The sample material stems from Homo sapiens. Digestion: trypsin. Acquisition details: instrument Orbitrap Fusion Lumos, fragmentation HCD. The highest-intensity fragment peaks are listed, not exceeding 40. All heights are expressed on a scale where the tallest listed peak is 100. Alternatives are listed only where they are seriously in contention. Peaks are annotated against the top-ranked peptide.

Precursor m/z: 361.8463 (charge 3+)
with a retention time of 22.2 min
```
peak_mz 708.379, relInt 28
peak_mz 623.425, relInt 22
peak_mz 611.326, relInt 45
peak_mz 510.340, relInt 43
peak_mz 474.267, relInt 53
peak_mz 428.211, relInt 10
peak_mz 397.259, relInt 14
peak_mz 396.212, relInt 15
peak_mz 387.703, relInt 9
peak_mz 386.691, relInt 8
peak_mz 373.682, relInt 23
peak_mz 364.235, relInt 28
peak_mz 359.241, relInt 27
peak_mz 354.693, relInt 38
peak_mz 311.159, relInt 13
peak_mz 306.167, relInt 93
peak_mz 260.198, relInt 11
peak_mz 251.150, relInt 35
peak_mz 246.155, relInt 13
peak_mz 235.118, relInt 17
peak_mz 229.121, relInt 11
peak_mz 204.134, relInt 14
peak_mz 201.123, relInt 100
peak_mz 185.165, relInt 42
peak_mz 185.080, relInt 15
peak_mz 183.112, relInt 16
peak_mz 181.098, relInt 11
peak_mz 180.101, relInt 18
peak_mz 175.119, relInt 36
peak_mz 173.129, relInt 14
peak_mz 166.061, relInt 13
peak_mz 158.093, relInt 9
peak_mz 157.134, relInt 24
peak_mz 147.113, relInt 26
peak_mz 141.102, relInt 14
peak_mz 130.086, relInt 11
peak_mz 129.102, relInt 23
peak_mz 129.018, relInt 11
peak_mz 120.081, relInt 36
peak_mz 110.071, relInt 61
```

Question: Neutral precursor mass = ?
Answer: Neutral mass: 1082.517 Da; formula: (m/z − 1.00728) × 3.

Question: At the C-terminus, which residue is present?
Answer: Arginine, i.e. R.

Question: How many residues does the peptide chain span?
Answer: Peptide length = 9 residues.

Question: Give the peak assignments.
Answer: 175.119 -> y1 | 246.155 -> y2 | 359.241 -> y3 | 474.267 -> y4 | 611.326 -> y5 | 306.167 -> y5(2+) | 708.379 -> y6 | 354.693 -> y6(2+) | 428.211 -> y7(2+) | 229.121 -> b2 | 158.093 -> y1-NH3 | 396.212 -> y7-CH4SO(2+) | 201.123 -> a2 | 235.118 -> internal PH | 110.071 -> H immonium

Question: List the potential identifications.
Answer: DLM(ox)PHDLAR - 0.99

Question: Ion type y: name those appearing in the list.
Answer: y1, y2, y3, y4, y5, y6 and y7.

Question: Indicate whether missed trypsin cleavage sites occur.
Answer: Zero missed sites.